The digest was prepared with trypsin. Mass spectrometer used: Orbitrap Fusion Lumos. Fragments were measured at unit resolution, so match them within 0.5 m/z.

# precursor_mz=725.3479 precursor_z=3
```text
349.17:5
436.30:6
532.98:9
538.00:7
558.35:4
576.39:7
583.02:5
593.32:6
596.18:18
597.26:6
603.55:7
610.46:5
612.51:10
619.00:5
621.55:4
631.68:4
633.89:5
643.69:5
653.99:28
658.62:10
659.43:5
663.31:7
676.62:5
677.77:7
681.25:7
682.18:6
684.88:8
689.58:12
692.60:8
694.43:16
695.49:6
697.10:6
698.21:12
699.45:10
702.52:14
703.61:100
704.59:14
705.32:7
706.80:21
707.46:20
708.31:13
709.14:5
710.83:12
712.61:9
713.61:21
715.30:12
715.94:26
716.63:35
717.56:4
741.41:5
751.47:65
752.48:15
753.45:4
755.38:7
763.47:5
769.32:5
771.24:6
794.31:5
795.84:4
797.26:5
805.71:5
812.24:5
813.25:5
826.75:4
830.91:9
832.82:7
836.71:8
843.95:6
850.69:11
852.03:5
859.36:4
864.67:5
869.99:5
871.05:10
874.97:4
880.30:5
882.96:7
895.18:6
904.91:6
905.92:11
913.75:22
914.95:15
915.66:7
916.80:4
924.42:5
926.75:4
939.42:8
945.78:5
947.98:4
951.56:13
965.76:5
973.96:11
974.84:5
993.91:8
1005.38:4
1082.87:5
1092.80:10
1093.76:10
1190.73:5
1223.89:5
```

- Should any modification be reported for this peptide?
  No modification to report.

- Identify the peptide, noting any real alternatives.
  DLVAAGHEVTVMTVGEESSDK (firm)

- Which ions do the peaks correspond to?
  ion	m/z
b14-H2O++	703.61
y7+	751.47
b13-H2O++	653.99
b18++	913.75
y6+	694.43
y7+ iso1	752.48
y9+	951.56
y8+	850.69
b11+	1092.80
b12++	612.51
y10-H2O++	532.98
b14++	712.61
y4+	436.30
y6+ iso1	695.49

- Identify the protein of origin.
  NAD-dependent epimerase/dehydratase domain-containing protein (SELMODRAFT_448337, D8T6L2), residues 101 to 121 (not unique: other genes encoding it, 2).

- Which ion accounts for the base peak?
  m/z 703.61 is labelled b14-H2O++, which refers to the first 14 residues (DLVAAGHEVTVMTV), charge 2+ after loss of water.